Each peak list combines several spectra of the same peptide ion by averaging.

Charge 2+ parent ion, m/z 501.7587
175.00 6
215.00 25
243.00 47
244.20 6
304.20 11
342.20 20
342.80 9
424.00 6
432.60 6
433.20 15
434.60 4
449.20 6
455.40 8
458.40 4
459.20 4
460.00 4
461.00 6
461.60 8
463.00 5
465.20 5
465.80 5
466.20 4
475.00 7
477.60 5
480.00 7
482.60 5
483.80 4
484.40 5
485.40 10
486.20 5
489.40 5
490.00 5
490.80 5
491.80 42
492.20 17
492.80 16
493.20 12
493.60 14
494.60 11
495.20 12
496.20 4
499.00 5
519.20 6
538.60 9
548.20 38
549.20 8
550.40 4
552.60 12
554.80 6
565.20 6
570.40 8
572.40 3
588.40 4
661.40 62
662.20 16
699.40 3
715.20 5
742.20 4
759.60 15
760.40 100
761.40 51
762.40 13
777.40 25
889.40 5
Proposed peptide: IEVIDEER
Est. probability: 0.99
Not ruled out: n/a
Calculated monoisotopic mass: 1001.5029 Da
Identified fragments: y1 175.00 | a2 215.00 | b2 243.00 | y2 304.20 | b3 342.20 | y3 433.20 | b4 455.40 | y4 548.20 | y4 13C 549.20 | b5 570.40 | y5 661.40 | b6 699.40 | y6 760.40 | y6 13C 761.40 | y7 889.40

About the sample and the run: The sample comes from Danio rerio. Fragmentation used: CID. Low-resolution MS/MS; allow 0.5 m/z on fragment masses.